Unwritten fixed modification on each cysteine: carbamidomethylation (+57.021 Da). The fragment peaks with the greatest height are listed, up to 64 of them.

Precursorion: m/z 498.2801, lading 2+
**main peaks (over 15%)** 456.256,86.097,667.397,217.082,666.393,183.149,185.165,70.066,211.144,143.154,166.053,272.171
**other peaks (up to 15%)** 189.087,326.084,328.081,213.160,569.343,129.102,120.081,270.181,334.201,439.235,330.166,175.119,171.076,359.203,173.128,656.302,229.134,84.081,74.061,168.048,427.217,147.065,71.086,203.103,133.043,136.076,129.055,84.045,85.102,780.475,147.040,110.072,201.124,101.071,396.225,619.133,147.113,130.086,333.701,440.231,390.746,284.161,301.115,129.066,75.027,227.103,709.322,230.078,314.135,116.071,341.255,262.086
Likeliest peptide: TDLPLPPSR
Confidence in the match: high, 99%
Monoisotopic mass: 994.5447 Da
Mass error: +0.9 ppm
Intensity explained: 53%
Cleavages seen: 6 of 8
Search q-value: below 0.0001
Species: Sordaria macrospora
Measured neutral mass: 994.546 Da
Stretches of unproven order: T1-D2, P7-S8
Annotated peaks: imm P (70.066); a1 (74.061); imm L/I (86.097); y1 (175.119); internal LP-CO (183.149); a2 (189.087); internal LP (211.144); b2 (217.082); b3 (330.166); y6++ (333.701); y3 (359.203); b4 (427.217); y4-NH3 (439.235); y4 (456.256); y5 (569.343); y6 (666.393)

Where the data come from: Taxon: Sordaria macrospora. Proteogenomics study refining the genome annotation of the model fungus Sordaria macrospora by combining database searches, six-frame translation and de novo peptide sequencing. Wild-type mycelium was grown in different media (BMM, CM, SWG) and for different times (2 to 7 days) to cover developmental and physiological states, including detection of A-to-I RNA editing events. Conditions of this sample: strain: R19027 (wild type); genotype: wild type; genome: PRJNA391581; material: mycelium; time: 7 days; medium: BMM liquid medium; method: trypsin digestion, pH 8. The protease here was trypsin.